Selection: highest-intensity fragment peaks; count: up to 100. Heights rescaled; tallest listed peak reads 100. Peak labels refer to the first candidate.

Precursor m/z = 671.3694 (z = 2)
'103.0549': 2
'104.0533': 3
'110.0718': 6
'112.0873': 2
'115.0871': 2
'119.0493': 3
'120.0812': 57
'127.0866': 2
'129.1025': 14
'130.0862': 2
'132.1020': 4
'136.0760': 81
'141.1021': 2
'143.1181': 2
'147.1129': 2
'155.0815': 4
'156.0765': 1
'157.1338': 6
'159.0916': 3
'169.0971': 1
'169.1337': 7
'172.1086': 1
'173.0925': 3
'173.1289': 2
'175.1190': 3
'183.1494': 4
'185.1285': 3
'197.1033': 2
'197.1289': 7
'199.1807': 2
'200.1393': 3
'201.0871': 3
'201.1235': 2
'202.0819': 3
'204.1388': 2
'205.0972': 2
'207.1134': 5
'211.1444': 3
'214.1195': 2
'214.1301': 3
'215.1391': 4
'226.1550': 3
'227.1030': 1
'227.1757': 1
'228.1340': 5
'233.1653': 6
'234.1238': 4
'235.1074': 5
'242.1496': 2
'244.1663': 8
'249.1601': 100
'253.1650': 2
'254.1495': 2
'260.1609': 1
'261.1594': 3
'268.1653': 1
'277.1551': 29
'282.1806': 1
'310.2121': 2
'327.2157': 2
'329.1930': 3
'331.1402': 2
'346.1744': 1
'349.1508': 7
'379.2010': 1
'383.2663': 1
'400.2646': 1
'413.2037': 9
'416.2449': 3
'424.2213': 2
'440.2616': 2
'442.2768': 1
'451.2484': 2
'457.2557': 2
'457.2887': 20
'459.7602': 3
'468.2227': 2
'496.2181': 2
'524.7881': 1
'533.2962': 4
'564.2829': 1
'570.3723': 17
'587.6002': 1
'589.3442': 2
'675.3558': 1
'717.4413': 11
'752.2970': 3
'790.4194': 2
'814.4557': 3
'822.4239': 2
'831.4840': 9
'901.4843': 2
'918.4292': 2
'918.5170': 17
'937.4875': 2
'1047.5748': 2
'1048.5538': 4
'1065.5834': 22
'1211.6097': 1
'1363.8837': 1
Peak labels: [(147.1129, "y_1"), (244.1663, "y_2"), (400.2646, "y_3"), (457.2887, "y_4"), (570.3723, "y_5"), (717.4413, "y_6"), (831.4840, "y_7"), (416.2449, "y_7++"), (918.5170, "y_8"), (459.7602, "y_8++"), (1065.5834, "y_9"), (533.2962, "y_9++"), (277.1551, "b_2"), (424.2213, "b_3"), (129.1025, "y_1-H2O"), (130.0862, "y_1-NH3"), (226.1550, "y_2-H2O"), (440.2616, "y_4-NH3"), (814.4557, "y_7-NH3"), (901.4843, "y_8-NH3"), (451.2484, "y_8-NH3++"), (1047.5748, "y_9-H2O"), (1048.5538, "y_9-NH3"), (524.7881, "y_9-NH3++"), (249.1601, "a_2"), (202.0819, "internal-SN"), (207.1134, "internal-FS-CO"), (214.1301, "internal-GR"), (233.1653, "internal-IF-CO"), (235.1074, "internal-FS"), (261.1594, "internal-IF"), (327.2157, "internal-IGR"), (331.1402, "internal-FSN-H2O"), (349.1508, "internal-FSN"), (496.2181, "internal-FSNF"), (112.0873, "imm(R-NH3)"), (120.0812, "imm(F)"), (136.0760, "imm(Y)")]
Top hit: YIFSNFIGRPK (99%)
Error: +0.1 ppm
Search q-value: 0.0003
Residues the ladder does not order: Y1-I2

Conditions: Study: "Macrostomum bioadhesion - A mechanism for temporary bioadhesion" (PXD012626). The sample was obtained from Macrostomum lignano. Recorded for this sample: strain: DV1. The digestion used trypsin. Setup: Q Exactive, HCD.